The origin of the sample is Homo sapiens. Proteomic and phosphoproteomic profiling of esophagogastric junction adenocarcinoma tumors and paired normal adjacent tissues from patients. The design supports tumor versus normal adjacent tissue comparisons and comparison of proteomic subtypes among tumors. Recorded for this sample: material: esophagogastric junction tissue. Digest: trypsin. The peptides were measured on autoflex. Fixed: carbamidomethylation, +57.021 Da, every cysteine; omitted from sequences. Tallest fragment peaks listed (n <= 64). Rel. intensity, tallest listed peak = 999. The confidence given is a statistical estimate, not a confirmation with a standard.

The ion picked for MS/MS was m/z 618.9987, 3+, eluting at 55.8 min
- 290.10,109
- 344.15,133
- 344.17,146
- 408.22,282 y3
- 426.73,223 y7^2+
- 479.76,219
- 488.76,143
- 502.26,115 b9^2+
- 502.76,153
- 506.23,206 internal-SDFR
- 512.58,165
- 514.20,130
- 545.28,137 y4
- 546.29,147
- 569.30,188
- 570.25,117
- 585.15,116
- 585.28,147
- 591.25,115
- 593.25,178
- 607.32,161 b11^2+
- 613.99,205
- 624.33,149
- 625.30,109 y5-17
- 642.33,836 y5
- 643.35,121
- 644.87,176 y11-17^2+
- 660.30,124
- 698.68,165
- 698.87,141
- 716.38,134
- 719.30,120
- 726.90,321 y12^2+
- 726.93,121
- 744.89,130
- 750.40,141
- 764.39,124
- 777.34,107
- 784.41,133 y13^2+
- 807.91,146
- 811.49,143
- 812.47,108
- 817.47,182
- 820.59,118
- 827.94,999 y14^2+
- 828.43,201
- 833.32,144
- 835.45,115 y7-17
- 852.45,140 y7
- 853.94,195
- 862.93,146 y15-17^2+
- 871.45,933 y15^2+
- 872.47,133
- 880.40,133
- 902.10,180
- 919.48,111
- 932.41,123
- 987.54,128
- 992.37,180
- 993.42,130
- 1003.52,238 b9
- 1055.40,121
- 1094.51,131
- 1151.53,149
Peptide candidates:
#1 LSSDFRPSLPLPHFNK (99%)
Formula: C86H131N23O23; Theoretical neutral mass: 1853.9788 Da; Peptide ends: one end was not made by the enzyme